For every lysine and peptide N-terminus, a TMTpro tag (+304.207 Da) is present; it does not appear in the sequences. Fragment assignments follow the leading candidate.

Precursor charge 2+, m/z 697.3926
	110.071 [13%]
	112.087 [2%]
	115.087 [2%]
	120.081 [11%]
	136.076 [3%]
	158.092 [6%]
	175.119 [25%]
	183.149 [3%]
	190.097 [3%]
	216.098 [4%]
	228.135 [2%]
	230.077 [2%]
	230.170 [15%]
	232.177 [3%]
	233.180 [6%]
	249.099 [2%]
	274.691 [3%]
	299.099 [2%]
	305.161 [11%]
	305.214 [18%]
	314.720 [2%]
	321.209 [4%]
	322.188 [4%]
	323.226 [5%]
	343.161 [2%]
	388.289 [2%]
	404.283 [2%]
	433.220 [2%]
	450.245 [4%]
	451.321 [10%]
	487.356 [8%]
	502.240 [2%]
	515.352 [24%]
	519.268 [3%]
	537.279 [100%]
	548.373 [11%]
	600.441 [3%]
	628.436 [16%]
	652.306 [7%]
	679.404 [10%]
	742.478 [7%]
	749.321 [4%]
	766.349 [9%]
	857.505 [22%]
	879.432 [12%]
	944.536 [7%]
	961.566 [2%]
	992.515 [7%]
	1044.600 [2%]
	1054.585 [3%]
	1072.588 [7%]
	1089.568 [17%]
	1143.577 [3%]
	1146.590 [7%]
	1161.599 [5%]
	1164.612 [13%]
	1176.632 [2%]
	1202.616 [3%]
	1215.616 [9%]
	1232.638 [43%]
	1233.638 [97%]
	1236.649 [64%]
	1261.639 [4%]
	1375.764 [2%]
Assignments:
175.119 → y1
322.188 → y2
450.245 → y3
537.279 → y4
652.306 → y5
766.349 → y6
879.432 → y7
992.515 → y8
515.352 → b2
628.436 → b3
742.478 → b4
857.505 → b5
944.536 → b6
1072.588 → b7
158.092 → y1-NH3
305.161 → y2-NH3
433.220 → y3-NH3
519.268 → y4-H2O
749.321 → y6-NH3
1054.585 → b7-H2O
487.356 → a2
600.441 → a3
1044.600 → a7
216.098 → internal SQ
228.135 → internal LN
230.077 → internal ND
343.161 → internal LND
112.087 → imm. R-NH3
120.081 → imm. F
305.214 → intact tag
Top candidate: PLLNDSQFR (0.99)
Modified residues: only the fixed ones | Elemental formula: C56[13C]7H101N15[15N]2O18 | Intensity explained: 47%

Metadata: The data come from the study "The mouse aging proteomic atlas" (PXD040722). The analysed material came from Mus musculus. Conditions of this sample: strain: C57BL/6J; genotype: wild type; mixed in run: ages 6, 15, 24 and 30 months. Digestion: trypsin. Tandem mass spectra were obtained on Orbitrap Fusion Lumos.